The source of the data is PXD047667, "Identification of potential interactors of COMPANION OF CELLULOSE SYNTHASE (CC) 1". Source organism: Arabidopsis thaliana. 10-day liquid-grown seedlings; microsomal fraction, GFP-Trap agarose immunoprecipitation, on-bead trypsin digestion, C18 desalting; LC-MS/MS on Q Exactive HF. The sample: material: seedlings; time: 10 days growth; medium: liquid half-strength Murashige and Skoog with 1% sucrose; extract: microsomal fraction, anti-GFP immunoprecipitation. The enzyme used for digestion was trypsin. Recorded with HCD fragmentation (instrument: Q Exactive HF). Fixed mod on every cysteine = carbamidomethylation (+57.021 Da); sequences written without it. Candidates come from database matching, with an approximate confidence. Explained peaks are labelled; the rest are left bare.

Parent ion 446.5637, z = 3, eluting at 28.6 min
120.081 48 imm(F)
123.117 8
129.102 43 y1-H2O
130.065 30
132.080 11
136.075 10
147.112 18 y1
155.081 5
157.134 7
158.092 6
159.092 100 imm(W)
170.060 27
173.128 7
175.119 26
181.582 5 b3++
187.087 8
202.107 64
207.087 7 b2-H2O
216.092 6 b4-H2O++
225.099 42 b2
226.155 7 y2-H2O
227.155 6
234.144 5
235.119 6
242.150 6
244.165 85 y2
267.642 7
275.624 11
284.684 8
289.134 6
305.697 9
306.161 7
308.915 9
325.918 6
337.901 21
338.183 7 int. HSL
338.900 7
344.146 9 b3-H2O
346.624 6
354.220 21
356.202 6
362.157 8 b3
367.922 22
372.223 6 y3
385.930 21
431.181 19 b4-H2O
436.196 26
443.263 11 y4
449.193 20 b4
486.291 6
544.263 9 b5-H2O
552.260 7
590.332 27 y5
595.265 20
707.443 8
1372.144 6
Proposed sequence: SHHSLWFAQPK, 0.99
Molecular formula: C63H88N18O15
Precursor mass error: +1.2 ppm
Share of listed intensity explained: 50%
Bond coverage: 8 of 10
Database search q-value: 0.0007
Neutral mass: 1336.669 Da